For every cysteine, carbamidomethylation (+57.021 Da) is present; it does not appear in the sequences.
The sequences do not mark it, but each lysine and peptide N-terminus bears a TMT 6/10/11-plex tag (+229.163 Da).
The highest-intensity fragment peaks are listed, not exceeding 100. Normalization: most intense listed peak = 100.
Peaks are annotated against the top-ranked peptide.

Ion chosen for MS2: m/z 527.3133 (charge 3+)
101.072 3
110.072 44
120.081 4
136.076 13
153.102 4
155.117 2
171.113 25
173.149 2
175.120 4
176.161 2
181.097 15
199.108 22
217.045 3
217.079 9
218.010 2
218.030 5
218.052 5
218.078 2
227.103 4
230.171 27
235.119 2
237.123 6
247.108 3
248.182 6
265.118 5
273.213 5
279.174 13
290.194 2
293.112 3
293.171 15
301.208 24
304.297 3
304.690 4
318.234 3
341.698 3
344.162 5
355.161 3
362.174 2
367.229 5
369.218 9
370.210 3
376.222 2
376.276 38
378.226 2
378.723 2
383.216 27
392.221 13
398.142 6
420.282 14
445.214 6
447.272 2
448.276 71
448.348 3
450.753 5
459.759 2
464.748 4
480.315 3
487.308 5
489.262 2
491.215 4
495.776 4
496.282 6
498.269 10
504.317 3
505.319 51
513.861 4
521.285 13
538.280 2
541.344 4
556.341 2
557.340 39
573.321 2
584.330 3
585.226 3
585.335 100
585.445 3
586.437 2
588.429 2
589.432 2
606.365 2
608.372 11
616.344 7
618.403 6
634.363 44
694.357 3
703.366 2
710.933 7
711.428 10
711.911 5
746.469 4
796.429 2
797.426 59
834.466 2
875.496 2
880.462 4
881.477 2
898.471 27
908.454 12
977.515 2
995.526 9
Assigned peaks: 101.07 -> Imm-Q | 110.07 -> Imm-H | 230.17 -> cleaved tag | 304.69 -> b3²⁺ | 367.23 -> b1 | 376.28 -> y1 | 480.32 -> b2 | 487.31 -> y2-H2O | 505.32 -> y2 | 608.37 -> b3 | 618.40 -> y3 | 746.47 -> y4 | 834.47 -> b5 | 875.50 -> y5
Best hit: HLQPEQIEK
Chance of being right: 99%
PTMs: only the fixed ones | Chemical formula: C65[13C]8H120N16[15N]2O20 | Order not fixed by the main ion series: none
Likely interfering peptide: AFHPTYEEK, charge 3, m/z 527.29; its peaks: 448.28 -> b2 | 585.34 -> b3 | 634.36 -> y3 | 797.43 -> y4 | 898.47 -> y5 | 995.53 -> y6

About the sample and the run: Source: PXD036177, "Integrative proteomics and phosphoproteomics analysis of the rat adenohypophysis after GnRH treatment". Material from Rattus norvegicus was analysed. Sample details: material: adenohypophysis; multiplexed conditions: negative control and GnRH (gonadorelin) treated. The digesting enzyme was trypsin. Acquired on Q Exactive HF with HCD.